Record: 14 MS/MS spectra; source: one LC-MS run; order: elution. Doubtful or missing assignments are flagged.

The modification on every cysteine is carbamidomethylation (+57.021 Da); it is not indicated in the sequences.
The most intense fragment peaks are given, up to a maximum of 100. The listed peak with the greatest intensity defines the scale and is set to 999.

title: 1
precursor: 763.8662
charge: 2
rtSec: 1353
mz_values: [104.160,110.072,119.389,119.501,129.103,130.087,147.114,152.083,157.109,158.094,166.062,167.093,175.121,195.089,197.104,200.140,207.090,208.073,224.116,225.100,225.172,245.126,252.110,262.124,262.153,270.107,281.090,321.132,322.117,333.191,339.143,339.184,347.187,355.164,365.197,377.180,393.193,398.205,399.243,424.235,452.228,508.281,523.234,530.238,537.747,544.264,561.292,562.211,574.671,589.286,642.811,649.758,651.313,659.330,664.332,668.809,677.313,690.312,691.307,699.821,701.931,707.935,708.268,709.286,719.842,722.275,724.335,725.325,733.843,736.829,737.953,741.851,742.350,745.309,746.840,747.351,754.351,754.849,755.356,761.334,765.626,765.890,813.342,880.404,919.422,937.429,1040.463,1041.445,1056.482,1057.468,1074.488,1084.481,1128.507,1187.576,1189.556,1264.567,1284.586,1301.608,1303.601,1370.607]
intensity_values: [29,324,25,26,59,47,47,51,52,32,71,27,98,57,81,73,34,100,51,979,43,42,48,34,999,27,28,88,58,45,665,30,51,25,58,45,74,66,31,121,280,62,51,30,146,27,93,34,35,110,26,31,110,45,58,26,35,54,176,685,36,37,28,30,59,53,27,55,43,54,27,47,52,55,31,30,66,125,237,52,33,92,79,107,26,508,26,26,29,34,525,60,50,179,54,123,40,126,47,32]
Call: SHNIHGDTSSLDSR with an M+1 precursor [fairly high]
Mods: none | Measured neutral mass: 1525.718 Da (M+1 peak) | Residues whose order the peaks leave open: S9-L11
Ions assigned:
262.153,y2+
225.100,b2+
339.143,b3+
1074.488,y10+
937.429,y9+
110.072,immonium H
452.228,b4+
755.356,p-NH3++ isotope
1187.576,y11+
537.747,y10++
1301.608,y12+
754.849,p-NH3++
1264.567,b12+
424.235,a4+
651.313,y12++
589.286,b5+
880.404,y8+
175.121,y1+
561.292,a5+
321.132,b3-H2O+
197.104,a2+
754.351,p-H2O++
719.842,y13++
365.197,internal-HNI
664.332,y6+
322.117,b3-NH3+
195.089,internal-HG
157.109,y1-H2O+
761.334,b7+
224.116,internal-HN-CO
252.110,internal-HN
377.180,y3+
245.126,y2-NH3+
1284.586,y12-NH3+
207.090,b2-H2O+
1057.468,y10-NH3+
158.094,y1-NH3+
1056.482,y10-H2O+
167.093,internal-HG-CO
919.422,y9-H2O+

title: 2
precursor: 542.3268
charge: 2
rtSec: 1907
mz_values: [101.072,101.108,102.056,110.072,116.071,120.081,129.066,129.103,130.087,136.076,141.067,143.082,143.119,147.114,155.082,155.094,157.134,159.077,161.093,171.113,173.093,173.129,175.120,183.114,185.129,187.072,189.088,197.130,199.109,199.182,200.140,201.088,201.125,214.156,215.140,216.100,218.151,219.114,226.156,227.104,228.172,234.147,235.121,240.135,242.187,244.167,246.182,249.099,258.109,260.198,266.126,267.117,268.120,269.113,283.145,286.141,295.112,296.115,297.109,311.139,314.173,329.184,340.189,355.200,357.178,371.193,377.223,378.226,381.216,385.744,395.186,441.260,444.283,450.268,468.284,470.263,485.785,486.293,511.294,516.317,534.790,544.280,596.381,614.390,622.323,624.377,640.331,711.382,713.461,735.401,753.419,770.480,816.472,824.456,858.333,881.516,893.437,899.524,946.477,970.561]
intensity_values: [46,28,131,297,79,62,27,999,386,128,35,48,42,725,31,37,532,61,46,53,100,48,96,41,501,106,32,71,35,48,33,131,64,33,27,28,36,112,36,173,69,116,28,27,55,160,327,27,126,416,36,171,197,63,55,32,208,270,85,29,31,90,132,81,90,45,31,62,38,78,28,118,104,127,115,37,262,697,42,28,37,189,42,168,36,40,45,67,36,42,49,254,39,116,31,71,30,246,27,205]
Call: IAEGVKPEIK [high]
Mods: none | Measured neutral mass: 1082.639 Da | Residues whose order the peaks leave open: P7-E8
Ions assigned:
129.103,y1-H2O+
147.114,y1+
486.293,y4+
157.134,a2+
185.129,b2+
260.198,y2+
130.087,y1-NH3+
485.785,y9++
770.480,y7+
899.524,y8+
970.561,y9+
227.104,internal-PE
614.390,y5+
340.189,internal-PEI
102.056,immonium E
201.088,internal-AE
450.268,y8++
258.109,internal-AEG
441.260,y8-H2O++
824.456,b8+
468.284,y4-H2O+
187.072,internal-EG
173.093,internal-AE-CO
357.178,internal-AEGV
355.200,internal-KPE
385.744,y7++
881.516,y8-H2O+
228.172,internal-VK
159.077,internal-EG-CO
242.187,y2-H2O+
371.193,b4+
596.381,y5-H2O+
470.263,b5+
713.461,y6+
226.156,internal-KP
199.109,internal-PE-CO
286.141,internal-EGV
314.173,b3+
101.108,immonium K

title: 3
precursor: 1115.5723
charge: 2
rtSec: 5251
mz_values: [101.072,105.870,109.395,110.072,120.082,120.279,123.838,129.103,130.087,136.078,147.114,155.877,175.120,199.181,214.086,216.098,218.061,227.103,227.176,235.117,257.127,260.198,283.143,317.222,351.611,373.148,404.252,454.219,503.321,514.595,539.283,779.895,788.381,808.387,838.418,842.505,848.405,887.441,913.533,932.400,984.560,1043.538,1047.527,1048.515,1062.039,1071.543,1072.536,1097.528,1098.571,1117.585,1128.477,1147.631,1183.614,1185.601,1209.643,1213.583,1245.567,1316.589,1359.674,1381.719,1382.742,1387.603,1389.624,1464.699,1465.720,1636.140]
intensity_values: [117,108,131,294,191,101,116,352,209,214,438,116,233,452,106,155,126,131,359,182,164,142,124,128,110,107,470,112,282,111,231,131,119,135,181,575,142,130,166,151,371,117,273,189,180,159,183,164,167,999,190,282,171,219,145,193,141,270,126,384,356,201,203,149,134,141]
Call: LLETSCGSPHYAAPEIVSGLK with an M+1 precursor [high]
Mods: only the fixed ones | Measured neutral mass: 2229.130 Da (M+1 peak) | Residues whose order the peaks leave open: E3-H10, P14-I16
Ions assigned:
842.505,y8+
404.252,y4+
199.181,a2+
147.114,y1+
984.560,y10+
227.176,b2+
129.103,y1-H2O+
110.072,immonium H
1147.631,y11+
503.321,y5+
1316.589,b12+
136.078,immonium Y
130.087,y1-NH3+
913.533,y9+
260.198,y2+
1245.567,b11+
317.222,y3+

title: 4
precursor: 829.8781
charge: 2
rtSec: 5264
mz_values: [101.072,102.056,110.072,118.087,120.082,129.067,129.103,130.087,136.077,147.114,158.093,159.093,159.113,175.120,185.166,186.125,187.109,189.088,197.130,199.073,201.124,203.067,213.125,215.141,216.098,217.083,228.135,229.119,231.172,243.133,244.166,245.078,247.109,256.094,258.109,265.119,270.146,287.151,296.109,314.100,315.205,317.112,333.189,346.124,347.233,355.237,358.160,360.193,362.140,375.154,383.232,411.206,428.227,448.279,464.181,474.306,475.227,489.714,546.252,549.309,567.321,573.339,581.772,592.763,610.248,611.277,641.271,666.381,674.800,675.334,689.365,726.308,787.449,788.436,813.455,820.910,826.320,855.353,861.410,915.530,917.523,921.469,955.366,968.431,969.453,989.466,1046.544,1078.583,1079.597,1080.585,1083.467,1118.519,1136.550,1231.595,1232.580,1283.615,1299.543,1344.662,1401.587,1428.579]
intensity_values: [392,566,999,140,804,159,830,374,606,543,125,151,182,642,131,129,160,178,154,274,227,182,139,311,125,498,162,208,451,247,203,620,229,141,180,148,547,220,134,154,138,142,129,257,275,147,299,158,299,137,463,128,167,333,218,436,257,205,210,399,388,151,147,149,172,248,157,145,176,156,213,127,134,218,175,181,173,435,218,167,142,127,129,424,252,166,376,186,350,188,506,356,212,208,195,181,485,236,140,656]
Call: SDTAVHDELDTDELV [high]
Mods: none | Measured neutral mass: 1657.742 Da | Residues whose order the peaks leave open: S1-D2, T3-A4, V5-H6
Ions assigned:
110.072,immonium H
1428.579,b13+
102.056,immonium E
1083.467,b10+
1299.543,b12+
231.172,y2+
855.353,b8+
968.431,b9+
611.277,b6+
203.067,b2+
641.271,b12-H2O++
592.763,b11++
118.087,y1+
375.154,b4+
726.308,b7+

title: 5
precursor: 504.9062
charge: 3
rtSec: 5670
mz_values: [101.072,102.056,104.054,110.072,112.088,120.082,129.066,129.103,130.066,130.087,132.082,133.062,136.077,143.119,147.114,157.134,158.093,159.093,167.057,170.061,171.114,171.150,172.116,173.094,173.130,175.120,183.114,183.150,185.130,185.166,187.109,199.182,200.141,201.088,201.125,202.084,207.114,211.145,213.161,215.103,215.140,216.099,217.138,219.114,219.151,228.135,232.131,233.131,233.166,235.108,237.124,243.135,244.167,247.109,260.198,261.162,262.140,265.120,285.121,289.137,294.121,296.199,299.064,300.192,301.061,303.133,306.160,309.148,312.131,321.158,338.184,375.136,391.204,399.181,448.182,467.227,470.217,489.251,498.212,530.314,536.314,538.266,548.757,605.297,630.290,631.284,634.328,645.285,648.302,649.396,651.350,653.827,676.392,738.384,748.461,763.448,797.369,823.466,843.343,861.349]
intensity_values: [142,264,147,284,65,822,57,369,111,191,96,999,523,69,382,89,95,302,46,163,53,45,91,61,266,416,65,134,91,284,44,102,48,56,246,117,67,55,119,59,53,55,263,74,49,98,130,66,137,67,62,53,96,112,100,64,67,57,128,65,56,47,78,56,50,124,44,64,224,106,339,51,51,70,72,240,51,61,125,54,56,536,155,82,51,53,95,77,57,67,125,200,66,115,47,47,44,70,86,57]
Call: SSHWFESLAEYR with an M+1 precursor [high]
Mods: none | Measured neutral mass: 1511.697 Da (M+1 peak) | Residues whose order the peaks leave open: S1-H3
Ions assigned:
120.082,immonium F
538.266,y4+
136.077,immonium Y
175.120,y1+
338.184,y2+
159.093,immonium W
110.072,immonium H
102.056,immonium E
467.227,y3+
312.131,b3+
651.350,y5+
498.212,b4+
738.384,y6+
321.158,y2-NH3+
158.093,y1-NH3+
634.328,y5-NH3+
843.343,b7-H2O+
645.285,b5+
112.088,immonium R-NH3
294.121,b3-H2O+
470.217,a4+

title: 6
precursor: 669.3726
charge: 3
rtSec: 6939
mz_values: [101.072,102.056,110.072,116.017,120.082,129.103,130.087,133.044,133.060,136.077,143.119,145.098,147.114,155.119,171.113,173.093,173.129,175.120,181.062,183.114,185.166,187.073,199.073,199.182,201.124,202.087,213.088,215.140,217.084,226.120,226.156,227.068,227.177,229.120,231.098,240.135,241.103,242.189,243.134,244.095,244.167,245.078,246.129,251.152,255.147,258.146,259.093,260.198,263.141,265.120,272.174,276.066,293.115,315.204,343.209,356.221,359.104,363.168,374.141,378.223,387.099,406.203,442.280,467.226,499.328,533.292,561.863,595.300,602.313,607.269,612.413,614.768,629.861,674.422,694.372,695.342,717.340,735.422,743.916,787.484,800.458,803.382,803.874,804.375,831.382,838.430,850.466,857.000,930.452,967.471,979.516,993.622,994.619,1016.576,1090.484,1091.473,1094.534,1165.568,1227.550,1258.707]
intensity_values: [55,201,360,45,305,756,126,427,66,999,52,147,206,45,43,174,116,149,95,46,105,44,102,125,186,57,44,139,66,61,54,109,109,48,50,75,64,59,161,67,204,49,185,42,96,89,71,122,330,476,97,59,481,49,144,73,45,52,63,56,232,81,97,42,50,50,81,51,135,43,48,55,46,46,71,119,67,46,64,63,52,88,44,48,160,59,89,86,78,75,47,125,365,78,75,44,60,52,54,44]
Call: YELLEVNKNDLETALIK with an M+1 precursor [fairly high]
Mods: none | Measured neutral mass: 2005.096 Da (M+1 peak) | Residues whose order the peaks leave open: Y1-E2, E5-V6, N7-K8, N9-L11, E12-L15
Ions assigned:
136.077,immonium Y
129.103,y1-H2O+
293.115,b2+
265.120,a2+
147.114,y1+
102.056,immonium E
130.087,y1-NH3+
260.198,y2+
857.000,y15++
406.203,b3+
1016.576,y9+
356.221,internal-ELL
743.916,y13++
242.189,y2-H2O+
800.458,y14++
674.422,y6+
629.861,y11++
1258.707,y11+

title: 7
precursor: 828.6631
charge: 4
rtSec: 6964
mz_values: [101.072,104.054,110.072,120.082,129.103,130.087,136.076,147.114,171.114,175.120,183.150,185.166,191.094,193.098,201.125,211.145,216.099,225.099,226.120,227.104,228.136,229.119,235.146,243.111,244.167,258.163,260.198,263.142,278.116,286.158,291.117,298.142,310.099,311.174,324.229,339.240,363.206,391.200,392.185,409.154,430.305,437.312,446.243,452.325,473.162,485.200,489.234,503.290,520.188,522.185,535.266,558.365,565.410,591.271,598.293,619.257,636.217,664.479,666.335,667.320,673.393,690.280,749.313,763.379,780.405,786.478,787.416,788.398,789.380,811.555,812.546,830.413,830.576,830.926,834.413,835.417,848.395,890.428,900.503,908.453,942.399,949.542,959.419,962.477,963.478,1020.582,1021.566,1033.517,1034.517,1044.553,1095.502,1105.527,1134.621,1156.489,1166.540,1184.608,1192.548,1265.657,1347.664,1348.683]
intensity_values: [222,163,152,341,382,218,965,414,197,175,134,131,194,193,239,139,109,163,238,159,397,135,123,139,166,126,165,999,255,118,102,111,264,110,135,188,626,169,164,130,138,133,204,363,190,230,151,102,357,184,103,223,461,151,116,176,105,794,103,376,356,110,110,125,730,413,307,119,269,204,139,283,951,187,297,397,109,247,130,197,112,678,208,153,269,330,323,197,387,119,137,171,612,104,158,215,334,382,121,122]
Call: SHQSLNLPQGSDIATTLNQLSSQTGNDQEVK with an M+1 precursor [medium]; SHQSLNLPQGSDIATTLN[Deamidated]QLSSQTGNDQEVK [very low]
A deamidated peptide is hard to tell from a heavier isotope of the unmodified one.
Measured neutral mass: 3310.623 Da (M+1 peak)
Ions assigned for the first candidate:
780.405,b7+
147.114,y1+
129.103,y1-H2O+
667.320,b6+
1192.548,y11+
789.380,y7+
890.428,y8+
101.072,immonium Q
130.087,y1-NH3+
830.926,y15++
1105.527,y10+
225.099,b2+
110.072,immonium H
763.379,b7-NH3+
535.266,b5-H2O+
503.290,y4+

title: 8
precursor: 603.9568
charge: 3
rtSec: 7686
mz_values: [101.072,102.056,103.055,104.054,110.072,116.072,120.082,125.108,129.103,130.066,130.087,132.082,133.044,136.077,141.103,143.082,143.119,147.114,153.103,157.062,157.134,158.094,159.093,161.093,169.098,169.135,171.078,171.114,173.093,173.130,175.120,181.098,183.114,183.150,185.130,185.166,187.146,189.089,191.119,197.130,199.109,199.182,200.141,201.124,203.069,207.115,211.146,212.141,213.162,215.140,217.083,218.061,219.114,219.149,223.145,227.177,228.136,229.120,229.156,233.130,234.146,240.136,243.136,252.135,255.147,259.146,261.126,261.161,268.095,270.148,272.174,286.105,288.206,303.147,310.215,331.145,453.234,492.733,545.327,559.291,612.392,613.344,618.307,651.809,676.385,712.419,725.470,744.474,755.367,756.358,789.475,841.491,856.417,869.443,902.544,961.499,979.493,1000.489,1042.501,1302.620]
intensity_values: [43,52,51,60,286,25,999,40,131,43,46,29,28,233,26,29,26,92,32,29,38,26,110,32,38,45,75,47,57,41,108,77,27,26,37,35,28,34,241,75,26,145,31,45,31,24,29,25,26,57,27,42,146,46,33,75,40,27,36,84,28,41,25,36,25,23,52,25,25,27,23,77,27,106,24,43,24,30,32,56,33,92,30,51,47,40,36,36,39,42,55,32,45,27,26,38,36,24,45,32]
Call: FATSTPYWTHALMHF [medium]
Measured neutral mass: 1808.849 Da
Ions assigned:
120.082,immonium F
110.072,immonium H
191.119,a2+
136.077,immonium Y
219.114,b2+
159.093,immonium W
303.147,y2+
233.130,internal-PY-CO
181.098,internal-TP-H2O
171.078,internal-TS-H2O
104.054,immonium M
173.093,internal-AT
261.126,internal-PY
651.809,y10++
171.114,internal-TP-CO
856.417,y7+
1042.501,y8+
755.367,y6+
157.134,internal-AL-CO
185.130,internal-AL
189.089,internal-TS
1302.620,y10+
161.093,internal-TS-CO
618.307,y5+
199.109,internal-TP

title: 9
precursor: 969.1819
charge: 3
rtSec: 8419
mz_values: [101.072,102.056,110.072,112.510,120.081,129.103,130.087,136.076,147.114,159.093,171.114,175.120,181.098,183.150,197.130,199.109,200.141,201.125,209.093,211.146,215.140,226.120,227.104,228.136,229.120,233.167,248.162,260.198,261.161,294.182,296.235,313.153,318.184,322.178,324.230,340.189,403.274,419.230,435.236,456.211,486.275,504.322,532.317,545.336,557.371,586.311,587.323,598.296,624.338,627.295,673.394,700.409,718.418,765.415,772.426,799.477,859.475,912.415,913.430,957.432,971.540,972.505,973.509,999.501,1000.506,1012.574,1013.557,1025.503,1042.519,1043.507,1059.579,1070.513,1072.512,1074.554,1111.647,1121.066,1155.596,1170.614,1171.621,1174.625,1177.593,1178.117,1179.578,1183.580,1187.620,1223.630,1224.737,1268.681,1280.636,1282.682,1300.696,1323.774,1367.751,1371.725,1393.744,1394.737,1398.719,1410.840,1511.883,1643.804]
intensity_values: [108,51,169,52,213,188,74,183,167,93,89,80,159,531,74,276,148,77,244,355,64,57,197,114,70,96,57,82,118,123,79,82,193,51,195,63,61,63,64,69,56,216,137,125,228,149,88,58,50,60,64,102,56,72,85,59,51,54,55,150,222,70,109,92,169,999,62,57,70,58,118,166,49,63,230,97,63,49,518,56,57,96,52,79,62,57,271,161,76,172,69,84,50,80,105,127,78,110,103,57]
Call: EPIPILPTVHYNMGGIPTNWQGEVLK with an M+2 precursor [high]
Mods: none | Measured neutral mass: 2904.524 Da (M+2 peak) | Residues whose order the peaks leave open: E1-P2, P4-I5, T8-Y11, N12-M13, G14-I16, G22-V24
Ions assigned:
1171.621,y10+
199.109,a2+
209.093,b2-H2O+
227.104,b2+
324.230,internal-IPI
129.103,y1-H2O+
136.076,immonium Y
1282.682,y23++
110.072,immonium H
147.114,y1+
586.311,y10++
532.317,b5-H2O+
545.336,y5+
228.136,internal-GGI
973.509,y8+
101.072,immonium Q
1121.066,y20++
159.093,immonium W
313.153,internal-PTN
260.198,y2+
1398.719,y13+
130.087,y1-NH3+
435.236,internal-PTVH
673.394,y6+
1074.554,y9+
419.230,b4-H2O+
340.189,b3+
627.295,internal-PTNWQ
1643.804,y15+
1177.593,y21++
102.056,a1+
859.475,y7+
322.178,b3-H2O+
1072.512,y19++

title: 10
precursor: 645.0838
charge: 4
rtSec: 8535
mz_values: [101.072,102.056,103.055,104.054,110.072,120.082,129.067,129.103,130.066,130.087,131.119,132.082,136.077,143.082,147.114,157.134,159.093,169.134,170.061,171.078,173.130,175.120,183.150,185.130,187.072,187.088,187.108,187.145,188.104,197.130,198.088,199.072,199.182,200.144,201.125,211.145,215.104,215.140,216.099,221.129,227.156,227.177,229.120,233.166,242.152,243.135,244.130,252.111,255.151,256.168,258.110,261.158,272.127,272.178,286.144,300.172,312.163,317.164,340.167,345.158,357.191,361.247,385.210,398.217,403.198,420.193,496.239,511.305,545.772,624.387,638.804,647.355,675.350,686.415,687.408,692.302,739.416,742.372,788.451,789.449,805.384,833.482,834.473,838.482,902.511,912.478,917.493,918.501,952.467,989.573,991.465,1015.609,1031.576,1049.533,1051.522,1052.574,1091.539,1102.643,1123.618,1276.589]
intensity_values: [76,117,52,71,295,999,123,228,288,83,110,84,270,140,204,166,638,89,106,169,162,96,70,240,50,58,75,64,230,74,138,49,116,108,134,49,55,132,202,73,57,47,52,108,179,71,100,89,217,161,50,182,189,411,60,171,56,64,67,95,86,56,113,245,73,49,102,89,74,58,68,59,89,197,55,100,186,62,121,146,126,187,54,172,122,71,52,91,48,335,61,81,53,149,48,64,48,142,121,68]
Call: NTFPVDNHEIWVADVVDIIHNK with an M+2 precursor [fairly high]
Mods: none | Measured neutral mass: 2576.306 Da (M+2 peak) | Residues whose order the peaks leave open: N1-T2, F3-V12, D14-V15
Ions assigned:
120.082,immonium F
159.093,immonium W
110.072,immonium H
398.217,y3+
188.104,a2+
129.103,y1-H2O+
147.114,y1+
216.099,b2+
739.416,y6+
261.158,y2+
838.482,y7+
198.088,b2-H2O+
1123.618,y10+
102.056,immonium E
385.210,internal-VADV
244.130,y2-NH3+
692.302,internal-PVDNHE
345.158,b3-H2O+
511.305,y4+
357.191,internal-WVA
130.087,y1-NH3+
1052.574,y9+
286.144,internal-VAD
624.387,y5+
199.072,b2-NH3+

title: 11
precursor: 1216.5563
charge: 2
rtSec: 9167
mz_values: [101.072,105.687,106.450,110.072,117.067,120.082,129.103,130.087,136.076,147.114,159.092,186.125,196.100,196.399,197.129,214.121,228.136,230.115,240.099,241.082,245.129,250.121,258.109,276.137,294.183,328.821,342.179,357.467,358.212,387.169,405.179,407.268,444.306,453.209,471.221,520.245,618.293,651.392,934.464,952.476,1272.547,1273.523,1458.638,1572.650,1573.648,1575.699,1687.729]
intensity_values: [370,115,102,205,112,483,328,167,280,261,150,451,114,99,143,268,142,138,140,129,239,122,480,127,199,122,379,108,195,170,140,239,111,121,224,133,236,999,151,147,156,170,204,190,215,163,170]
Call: NVQEFQINWCCGEDPFLFK with an M+1 precursor [fairly high]
Mods: only the fixed ones | Measured neutral mass: 2431.098 Da (M+1 peak) | Residues whose order the peaks leave open: N1-V2, Q6-N8, G12-D14, P15-F16
Ions assigned:
651.392,y5+
120.082,immonium F
258.109,internal-QE
186.125,a2+
342.179,b3+
101.072,immonium Q
129.103,y1-H2O+
214.121,b2+
147.114,y1+
245.129,internal-PF
407.268,y3+
618.293,b5+
471.221,b4+
1458.638,y11+
294.183,y2+
358.212,internal-PFL
387.169,internal-QEF-H2O
130.087,y1-NH3+
1272.547,y10+
934.464,y8-H2O+
159.092,immonium W
952.476,y8+
228.136,internal-VQ
240.099,internal-QE-H2O
405.179,internal-QEF
230.115,internal-QE-CO
276.137,internal-FQ
453.209,b4-H2O+

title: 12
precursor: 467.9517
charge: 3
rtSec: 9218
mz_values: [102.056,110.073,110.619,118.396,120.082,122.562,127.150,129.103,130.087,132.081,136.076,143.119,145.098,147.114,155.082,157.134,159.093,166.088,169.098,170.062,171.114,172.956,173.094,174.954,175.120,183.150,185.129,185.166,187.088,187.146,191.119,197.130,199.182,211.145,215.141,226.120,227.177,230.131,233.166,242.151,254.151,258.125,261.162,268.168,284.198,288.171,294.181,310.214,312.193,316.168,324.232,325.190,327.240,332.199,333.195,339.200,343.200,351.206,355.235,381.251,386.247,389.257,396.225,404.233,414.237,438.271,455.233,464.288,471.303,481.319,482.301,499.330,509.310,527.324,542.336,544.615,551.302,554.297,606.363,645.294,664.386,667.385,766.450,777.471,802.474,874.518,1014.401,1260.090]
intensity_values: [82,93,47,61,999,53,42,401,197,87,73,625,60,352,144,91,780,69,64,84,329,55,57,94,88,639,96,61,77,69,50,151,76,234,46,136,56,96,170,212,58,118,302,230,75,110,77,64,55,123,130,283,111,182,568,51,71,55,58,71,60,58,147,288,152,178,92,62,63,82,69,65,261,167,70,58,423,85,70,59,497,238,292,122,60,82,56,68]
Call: LGLATAPILFAWK with an M+1 precursor [high]
Mods: none | Measured neutral mass: 1400.833 Da (M+1 peak) | Residues whose order the peaks leave open: L1-G2, T5-A6
Ions assigned:
120.082,immonium F
159.093,immonium W
183.150,internal-PI-CO
143.119,a2+
333.195,y2+
664.386,y5+
551.302,y4+
129.103,y1-H2O+
147.114,y1+
171.114,b2+
261.162,internal-LF
404.233,y3+
509.310,b6-H2O+
211.145,internal-PI
242.151,internal-GLA
130.087,y1-NH3+
332.199,internal-LFA
438.271,b5-H2O+
233.166,internal-LF-CO
527.324,b6+
155.082,internal-AT-H2O
324.232,internal-PIL
316.168,y2-NH3+
777.471,y6+
258.125,internal-AW
327.240,a4+
185.129,internal-LA
230.131,internal-AW-CO
157.134,internal-LA-CO
874.518,y7+
199.182,internal-IL-CO
284.198,b3+
343.200,internal-GLAT
606.363,b7-H2O+
542.336,internal-PILFA
499.330,a6+
169.098,internal-AP
471.303,internal-PILF
145.098,internal-AT-CO
355.235,b4+
173.094,internal-AT
227.177,internal-IL

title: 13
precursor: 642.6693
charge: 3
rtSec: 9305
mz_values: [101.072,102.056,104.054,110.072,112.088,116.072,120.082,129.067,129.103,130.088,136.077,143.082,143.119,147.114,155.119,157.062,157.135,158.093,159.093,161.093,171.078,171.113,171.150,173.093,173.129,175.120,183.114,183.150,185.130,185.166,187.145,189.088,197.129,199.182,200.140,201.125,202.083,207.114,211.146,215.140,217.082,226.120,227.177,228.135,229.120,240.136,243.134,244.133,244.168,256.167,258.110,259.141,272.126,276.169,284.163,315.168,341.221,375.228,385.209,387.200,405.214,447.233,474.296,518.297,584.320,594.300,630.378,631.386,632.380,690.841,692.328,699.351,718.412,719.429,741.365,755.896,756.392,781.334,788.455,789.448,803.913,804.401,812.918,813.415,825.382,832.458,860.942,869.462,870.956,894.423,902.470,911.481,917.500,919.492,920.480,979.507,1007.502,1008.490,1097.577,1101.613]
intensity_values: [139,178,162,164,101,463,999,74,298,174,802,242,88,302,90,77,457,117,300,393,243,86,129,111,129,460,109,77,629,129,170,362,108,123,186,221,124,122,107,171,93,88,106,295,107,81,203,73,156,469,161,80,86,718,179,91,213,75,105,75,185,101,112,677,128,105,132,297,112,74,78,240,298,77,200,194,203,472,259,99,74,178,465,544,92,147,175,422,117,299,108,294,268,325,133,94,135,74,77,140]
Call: STLNIDDLLSNSILETR with a sodium ion in place of a proton (+21.982 Da); the site is not settled [fairly high]
Measured neutral mass: 1924.986 Da
Ions assigned:
276.169,y2+
518.297,y4+
813.415,y14++ isotope
781.334,b7+
812.918,y14++
175.120,y1+
869.462,y15++
161.093,a2+
189.088,b2+
919.492,y8+
894.423,b8+
718.412,y6+
631.386,y5+
171.078,b2-H2O+
699.351,y12++
341.221,internal-LNI
756.392,y13++ isotope
755.896,y13++
405.214,y3+
284.163,b3-H2O+
102.056,immonium E
804.401,y14-NH3++
860.942,y15-NH3++
832.458,y7+
1007.502,b9+
158.093,y1-NH3+
902.470,y8-NH3+
112.088,immonium R-NH3
315.168,internal-LSN
259.141,y2-NH3+
387.200,y3-H2O+
690.841,y12-NH3++
803.913,y14-H2O++

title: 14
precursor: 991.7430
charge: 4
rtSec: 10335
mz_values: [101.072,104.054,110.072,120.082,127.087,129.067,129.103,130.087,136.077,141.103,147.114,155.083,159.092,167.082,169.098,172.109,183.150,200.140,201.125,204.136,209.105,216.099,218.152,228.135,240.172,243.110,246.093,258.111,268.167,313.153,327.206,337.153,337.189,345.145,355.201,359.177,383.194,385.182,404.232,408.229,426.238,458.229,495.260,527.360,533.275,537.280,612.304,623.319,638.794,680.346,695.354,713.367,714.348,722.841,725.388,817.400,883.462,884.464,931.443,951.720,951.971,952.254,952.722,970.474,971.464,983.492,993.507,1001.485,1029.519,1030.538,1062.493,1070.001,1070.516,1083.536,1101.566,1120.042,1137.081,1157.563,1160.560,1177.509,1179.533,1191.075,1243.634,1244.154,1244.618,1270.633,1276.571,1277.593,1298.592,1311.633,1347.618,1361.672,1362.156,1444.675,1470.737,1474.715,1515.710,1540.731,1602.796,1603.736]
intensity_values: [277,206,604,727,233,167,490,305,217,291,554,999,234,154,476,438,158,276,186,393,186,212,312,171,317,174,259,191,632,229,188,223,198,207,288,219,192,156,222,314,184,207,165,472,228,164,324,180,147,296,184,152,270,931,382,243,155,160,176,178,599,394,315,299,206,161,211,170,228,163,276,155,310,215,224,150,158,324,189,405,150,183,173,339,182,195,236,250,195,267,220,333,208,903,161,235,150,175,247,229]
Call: GTPGLSGAELMNLVNQAAVHASQLSAPAVDMNHFEWAK with an M+2 precursor [low]; GTPGLSGAELMN[Deamidated]LVNQAAVHASQLSAPAVDMNHFEWAK with an M+1 precursor [very low]; GTPGLSGAELMNLVNQAAVHASQ[Deamidated]LSAPAVDMNHFEWAK with an M+1 precursor [very low]; GTPGLSGAELMNLVN[Deamidated]QAAVHASQLSAPAVDMNHFEWAK with an M+1 precursor [very low]
A deamidated peptide is hard to tell from a heavier isotope of the unmodified one.
Measured neutral mass: 3962.943 Da (M+2 peak)
Ions assigned for the first candidate:
722.841,y12++
1444.675,y12+
120.082,immonium F
268.167,internal-PGL
110.072,immonium H
951.971,y36++++ isotope
147.114,y1+
129.103,y1-H2O+
1177.509,y9+
408.229,b5-H2O+
218.152,y2+
130.087,y1-NH3+
680.346,y5+
355.201,internal-PGLS
101.072,immonium Q
200.140,y2-H2O+
1062.493,y8+
1311.633,y24++
817.400,y6+
1276.571,y10+
1474.715,y27++
159.092,immonium W
313.153,b4+
533.275,y4+
404.232,y3+
1347.618,y11+
359.177,internal-LMN
216.099,internal-SGA
345.145,internal-SGAE
104.054,immonium M
383.194,internal-PAVD
258.111,internal-GAE
327.206,internal-NLV
201.125,y2-NH3+
426.238,b5+
623.319,b8-H2O+
951.720,y36++++
931.443,y7+
228.135,a3+
1001.485,y18++
495.260,b6-H2O+
983.492,y27+++
884.464,b10+ isotope
385.182,internal-NQAA
883.462,b10+
1070.001,y19++
1515.710,y13+
638.794,y10++

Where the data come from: Organism: Candida albicans. Isolated mitochondria; filter-aided sample preparation with trypsin digestion on 30 kDa spin filters; LC-MS/MS on an LTQ Orbitrap Elite. Experimental condition: material: isolated mitochondria; extract: FASP trypsin digest. Protease: trypsin. How were the spectra acquired? On LTQ Orbitrap Elite, using HCD.